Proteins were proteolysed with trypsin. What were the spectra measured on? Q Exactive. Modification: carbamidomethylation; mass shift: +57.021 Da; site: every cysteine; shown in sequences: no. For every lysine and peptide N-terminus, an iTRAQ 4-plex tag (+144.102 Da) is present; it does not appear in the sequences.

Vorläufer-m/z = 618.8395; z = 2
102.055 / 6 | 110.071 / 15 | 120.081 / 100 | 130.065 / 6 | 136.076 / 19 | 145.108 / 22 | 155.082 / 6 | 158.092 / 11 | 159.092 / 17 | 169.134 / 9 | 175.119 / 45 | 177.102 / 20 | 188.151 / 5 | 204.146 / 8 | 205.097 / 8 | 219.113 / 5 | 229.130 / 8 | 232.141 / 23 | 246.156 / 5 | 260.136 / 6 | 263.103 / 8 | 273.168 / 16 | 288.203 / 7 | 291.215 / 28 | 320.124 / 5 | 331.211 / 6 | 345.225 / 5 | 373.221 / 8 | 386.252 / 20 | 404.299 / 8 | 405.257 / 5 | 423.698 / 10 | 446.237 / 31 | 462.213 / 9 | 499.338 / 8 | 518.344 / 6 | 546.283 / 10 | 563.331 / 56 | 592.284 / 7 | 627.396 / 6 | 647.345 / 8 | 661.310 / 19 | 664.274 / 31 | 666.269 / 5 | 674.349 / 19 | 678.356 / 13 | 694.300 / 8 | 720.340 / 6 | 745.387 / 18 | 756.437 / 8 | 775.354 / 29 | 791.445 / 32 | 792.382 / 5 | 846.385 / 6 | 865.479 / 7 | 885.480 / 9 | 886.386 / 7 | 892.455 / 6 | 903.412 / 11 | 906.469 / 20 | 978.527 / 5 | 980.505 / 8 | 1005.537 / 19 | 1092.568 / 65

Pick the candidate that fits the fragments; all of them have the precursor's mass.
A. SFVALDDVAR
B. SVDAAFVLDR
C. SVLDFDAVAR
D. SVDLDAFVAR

D
Tally of matched b and y ions: 6 for A, 7 for B, 9 for C and 14 for D.

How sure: high
Assigned peaks: immonium F at 120.081; intact tag at 145.108; y1-NH3 at 158.092; y1 at 175.119; a1 at 204.146; internal AF at 219.113; y2-NH3 at 229.130; b1 at 232.141; y2 at 246.156; b2 at 331.211; y3 at 345.225; b3 at 446.237; y5 at 563.331; b5 at 674.349; y6 at 678.356; b6 at 745.387; y7 at 791.445; b7 at 892.455; y8 at 906.469; y9 at 1005.537